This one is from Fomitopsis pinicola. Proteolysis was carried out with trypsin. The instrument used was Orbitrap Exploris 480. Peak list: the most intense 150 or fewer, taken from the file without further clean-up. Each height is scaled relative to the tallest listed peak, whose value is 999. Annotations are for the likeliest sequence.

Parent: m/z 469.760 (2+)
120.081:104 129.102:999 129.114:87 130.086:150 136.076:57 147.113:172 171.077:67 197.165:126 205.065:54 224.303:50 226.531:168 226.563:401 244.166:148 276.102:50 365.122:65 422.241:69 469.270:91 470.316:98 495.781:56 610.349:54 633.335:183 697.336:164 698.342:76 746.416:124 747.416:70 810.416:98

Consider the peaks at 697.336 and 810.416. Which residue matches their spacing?
Peak-to-peak difference 113.080; matches leucine or isoleucine (L/I), residue mass 113.084.

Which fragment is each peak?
{"147.113": "y1+", "422.241": "y3+", "697.336": "y6+", "810.416": "y7+", "129.102": "y1-H2O+", "130.086": "y1-NH3+", "633.335": "y6-CH4SO+", "746.416": "y7-CH4SO+", "276.102": "internal AGM(ox)", "120.081": "imm F", "698.342": "y6+ isotope", "747.416": "y7-CH4SO+ isotope"}

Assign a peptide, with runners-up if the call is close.
KLAGM(ox)FQK 0.99

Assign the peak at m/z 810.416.
The peak at m/z 810.416 comes from y7+, that is, the last 7 residues (LAGMFQK), charge 1+.

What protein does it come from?
Phosphoenolpyruvate carboxykinase (ATP) (DAEQUDRAFT_739551, A0A165NP24, Daedalea quercina), residues 534 to 541; it is shared, with other genes numbering 1.

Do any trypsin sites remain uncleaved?
1: after K1.